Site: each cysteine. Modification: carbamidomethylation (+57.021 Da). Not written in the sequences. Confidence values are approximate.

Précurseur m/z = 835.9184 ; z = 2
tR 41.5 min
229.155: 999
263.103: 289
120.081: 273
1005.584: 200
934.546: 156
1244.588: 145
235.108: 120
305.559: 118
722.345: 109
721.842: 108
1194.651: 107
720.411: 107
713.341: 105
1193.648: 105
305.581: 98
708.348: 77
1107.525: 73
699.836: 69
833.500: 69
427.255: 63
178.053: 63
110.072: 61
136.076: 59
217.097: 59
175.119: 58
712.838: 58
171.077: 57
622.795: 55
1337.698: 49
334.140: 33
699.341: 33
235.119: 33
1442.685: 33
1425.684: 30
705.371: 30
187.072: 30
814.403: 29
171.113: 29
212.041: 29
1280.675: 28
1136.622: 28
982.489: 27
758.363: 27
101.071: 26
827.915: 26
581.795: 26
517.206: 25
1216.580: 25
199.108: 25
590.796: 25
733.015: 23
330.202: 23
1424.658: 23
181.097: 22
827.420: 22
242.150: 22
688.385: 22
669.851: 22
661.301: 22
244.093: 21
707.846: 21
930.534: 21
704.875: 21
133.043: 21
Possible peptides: {"FDAGSGMATIRHPTPL": "99%"}
Mods: none
Theoretical neutral mass: 1669.8246 Da
Precursor error: -1.4 ppm
Cleavages seen: 13 of 15
Protein: Basement membrane-specific heparan sulfate proteoglycan core protein (Hspg2, Q05793)
Position in protein: 3055-3070
Observed mass: 1669.822 Da
Cleavage: one end was not made by the enzyme
Stretches of unproven order: F1-D2, P15-L16
Fragment assignments: y2 +PL 229.155; y3 +T 330.202; y4 +P 427.255; y6 +RH 720.411; y7 +I 833.500; y8 +T 934.546; y9 +A 1005.584; y10 +M 1136.622; y11 +G 1193.648; y12 +S 1280.675; y13 +G 1337.698; y14²⁺ +A 704.875; b2 +FD 263.103; b3 +A 334.140; b11 1107.525; b12 +H 1244.588; b12²⁺ 622.795; b14 +PT 1442.685; b14²⁺ 721.842; b6-H2O 517.206; b14-H2O²⁺ 712.838; a2 235.108; a12 1216.580; internal PT-CO 171.113; internal PT-H2O 181.097; internal DA 187.072; internal PT 199.108; internal HP 235.119; internal DAG 244.093; imm(H) 110.072; imm(F) 120.081; y14²⁺ isotope 705.371; b14²⁺ isotope 722.345; y11 isotope 1194.651

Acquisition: The sample derives from Mus musculus. The sample: treatment: pulsed SILAC heavy lysine diet. Proteins were cut into peptides with trypsin. Fragmentation by HCD.